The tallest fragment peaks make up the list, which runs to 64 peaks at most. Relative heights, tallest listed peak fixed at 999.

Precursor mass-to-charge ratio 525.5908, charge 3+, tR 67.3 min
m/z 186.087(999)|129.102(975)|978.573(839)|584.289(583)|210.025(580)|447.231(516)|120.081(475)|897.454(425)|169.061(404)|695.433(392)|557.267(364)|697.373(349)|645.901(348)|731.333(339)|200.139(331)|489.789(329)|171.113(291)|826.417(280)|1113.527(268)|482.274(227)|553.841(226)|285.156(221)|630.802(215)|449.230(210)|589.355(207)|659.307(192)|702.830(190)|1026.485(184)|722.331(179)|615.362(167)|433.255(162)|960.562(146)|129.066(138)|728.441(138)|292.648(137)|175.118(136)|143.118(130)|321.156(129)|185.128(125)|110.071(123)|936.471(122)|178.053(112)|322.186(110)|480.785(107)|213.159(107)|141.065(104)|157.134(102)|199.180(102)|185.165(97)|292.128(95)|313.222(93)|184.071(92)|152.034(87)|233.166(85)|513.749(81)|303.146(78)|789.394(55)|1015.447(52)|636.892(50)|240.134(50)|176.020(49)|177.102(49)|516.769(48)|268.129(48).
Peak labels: {"175.118": "y1", "447.231": "y4", "584.289": "y5", "292.648": "y5^2", "697.373": "y6", "826.417": "y7", "897.454": "y8", "449.230": "y8^2", "513.749": "y9^2", "1113.527": "y10", "557.267": "y10^2", "630.802": "y11^2", "659.307": "y12^2", "702.830": "y13^2", "731.333": "y14^2", "171.113": "b2", "722.331": "y14-H2O^2", "240.134": "b3-H2O", "143.118": "a2", "292.128": "int. SGF", "110.071": "imm H", "120.081": "imm F"}
Match: IGSGFSEAELHGNTR (confidence 99%)
Modifications: none | Precursor mass error: +1.3 ppm | Bonds covered: 12 of 14 | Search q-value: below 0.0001 | From protein: Methyl-accepting chemotaxis protein PctB (pctB, Q9HW91) | Location: 227-241 | Protein's organism: Pseudomonas aeruginosa | Stretches of unproven order: G12-T14

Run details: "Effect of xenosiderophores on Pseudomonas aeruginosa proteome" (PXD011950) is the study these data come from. The sample material stems from Pseudomonas aeruginosa PAO1. Experimental condition: strain: PAO1; material: cell lysate; medium: iron-starvation medium. Proteins were cut into peptides with trypsin. Instrument = Q Exactive.